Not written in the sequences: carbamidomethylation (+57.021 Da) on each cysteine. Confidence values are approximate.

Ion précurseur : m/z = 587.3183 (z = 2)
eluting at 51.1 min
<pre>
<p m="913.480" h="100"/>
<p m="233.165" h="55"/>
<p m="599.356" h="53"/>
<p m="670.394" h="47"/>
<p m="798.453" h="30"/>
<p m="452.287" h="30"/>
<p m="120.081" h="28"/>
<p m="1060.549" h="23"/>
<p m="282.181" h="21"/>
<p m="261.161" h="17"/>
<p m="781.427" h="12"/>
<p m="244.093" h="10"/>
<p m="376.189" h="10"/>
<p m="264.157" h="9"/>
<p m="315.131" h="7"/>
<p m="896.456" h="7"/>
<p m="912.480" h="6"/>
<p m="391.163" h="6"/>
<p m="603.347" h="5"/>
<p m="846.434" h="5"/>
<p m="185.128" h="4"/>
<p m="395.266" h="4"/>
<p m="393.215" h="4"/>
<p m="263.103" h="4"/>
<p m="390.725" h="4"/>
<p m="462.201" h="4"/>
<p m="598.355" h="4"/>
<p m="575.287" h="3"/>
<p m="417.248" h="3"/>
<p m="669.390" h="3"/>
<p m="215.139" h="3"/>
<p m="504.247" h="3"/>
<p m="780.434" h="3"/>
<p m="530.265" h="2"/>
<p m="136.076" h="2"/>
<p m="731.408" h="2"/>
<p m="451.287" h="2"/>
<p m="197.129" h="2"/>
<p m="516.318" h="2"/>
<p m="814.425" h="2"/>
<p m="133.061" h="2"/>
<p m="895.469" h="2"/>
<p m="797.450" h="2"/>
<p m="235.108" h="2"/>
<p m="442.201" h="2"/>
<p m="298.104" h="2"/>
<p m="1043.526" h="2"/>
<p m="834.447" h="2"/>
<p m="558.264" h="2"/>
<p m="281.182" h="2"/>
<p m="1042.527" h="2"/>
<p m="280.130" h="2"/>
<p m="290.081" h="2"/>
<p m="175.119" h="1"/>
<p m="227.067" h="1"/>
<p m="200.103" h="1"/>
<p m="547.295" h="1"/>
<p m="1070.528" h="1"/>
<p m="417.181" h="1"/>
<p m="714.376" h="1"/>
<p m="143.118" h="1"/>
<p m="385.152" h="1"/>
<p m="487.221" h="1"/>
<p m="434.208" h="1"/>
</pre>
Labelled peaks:
185.128,y1
282.181,y2
395.266,y3
452.287,y4
599.356,y5
670.394,y6
798.453,y7
913.480,y8
1060.549,y9
261.161,b2
376.189,b3
504.247,b4
575.287,b5
781.427,y7-NH3
895.469,y8-H2O
896.456,y8-NH3
1043.526,y9-NH3
487.221,b4-NH3
558.264,b5-NH3
233.165,a2
200.103,int. QA
235.108,int. FD-CO
244.093,int. DQ
263.103,int. FD
315.131,int. DQA
391.163,int. FDQ
462.201,int. FDQA
120.081,F immonium
Call: LFDQAFGLPR[Label:13C(6)15N(4)]
How sure: 99%
Modified residues: a heavy SILAC label on R10
Chemical formula: C49[13C]6H82N10[15N]4O14
Mass error: +0.2 ppm
Explained intensity: 84%
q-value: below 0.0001
Protein's organism: Homo sapiens

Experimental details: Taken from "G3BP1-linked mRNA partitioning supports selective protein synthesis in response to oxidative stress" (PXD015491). Sampled organism(s): Homo sapiens. The study asks how the stress granule nucleator G3BP1 partitions mRNAs and proteins under arsenite-induced oxidative stress in prostate cancer PC-3 cells. For proteomics, APEX proximity labelling compared heavy SILAC cells expressing APEX-G3BP1 with light SILAC cells expressing empty APEX vector, with or without arsenite. Biotinylated proteins were pulled down with streptavidin and the light and heavy samples were mixed per run. Conditions of this sample: strain: PC-3; material: cells; extract: streptavidin pull-down of APEX-biotinylated proteins; silac mix: light empty-vector APEX control and heavy APEX-G3BP1. Cleaved with trypsin. Mass spectrometer: Orbitrap Fusion Lumos. Fragmentation method: HCD.